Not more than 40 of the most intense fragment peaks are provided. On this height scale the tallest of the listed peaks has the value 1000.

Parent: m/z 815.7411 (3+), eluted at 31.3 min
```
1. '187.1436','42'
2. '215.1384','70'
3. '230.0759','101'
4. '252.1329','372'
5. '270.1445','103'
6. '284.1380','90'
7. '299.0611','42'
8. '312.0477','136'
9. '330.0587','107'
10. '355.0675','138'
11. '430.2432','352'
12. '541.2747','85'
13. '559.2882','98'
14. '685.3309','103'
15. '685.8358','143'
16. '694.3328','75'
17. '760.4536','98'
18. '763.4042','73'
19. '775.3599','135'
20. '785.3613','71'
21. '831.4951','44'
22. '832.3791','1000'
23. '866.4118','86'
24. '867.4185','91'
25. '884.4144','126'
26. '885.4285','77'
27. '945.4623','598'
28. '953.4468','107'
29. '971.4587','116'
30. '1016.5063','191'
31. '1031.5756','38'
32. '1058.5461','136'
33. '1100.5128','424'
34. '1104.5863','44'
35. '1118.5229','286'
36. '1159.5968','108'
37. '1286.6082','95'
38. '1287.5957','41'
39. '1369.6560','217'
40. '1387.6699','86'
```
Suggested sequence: DNVAFHTVSFPATILGSEEPWK
Assignment confidence: firm
PTMs: none
Formula: C113H165N27O34
Precursor mass error: +0.1 ppm
Backbone bonds with an ion: 12 of 21
Protein: Methionine--tRNA ligase (metG, B8H5U4)
Position in protein: 304-325
Protein's organism: Caulobacter vibrioides
Neutral mass: 2444.201 Da
Order not fixed by the main ion series: D1-N2, V3-T7, P11-A12, S17-E18, P20-K22
Fragment annotation:
832.38	y7
945.46	y8
1100.51	b10-H2O
252.13	internal PAT-H2O
430.24	y3
1118.52	b10
1369.66	b13-H2O
685.84	b13-H2O++ 13C
1058.55	y9
775.36	y6
884.41	b8
971.46	b9
1159.60	y10
953.45	b9-H2O
685.33	b13-H2O++
270.14	internal PAT
230.08	b2
559.29	y4
1286.61	b12
867.42	b8-H2O 13C
284.14	internal PW
866.41	b8-H2O
1387.67	b13
541.27	y4-H2O
694.33	b13++
785.36	b7
215.14	internal TI
187.14	internal TI-CO

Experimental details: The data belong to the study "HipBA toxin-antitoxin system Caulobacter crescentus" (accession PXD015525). This one is from Caulobacter vibrioides NA1000. Conditions of this sample: strain: NA1000; material: cells; genotype: wild type; time: exponential phase; medium: PYE; extract: SCX fraction, IMAC phosphopeptide enrichment. Proteolysis: trypsin. Precursors were fragmented using HCD; instrument: Q Exactive.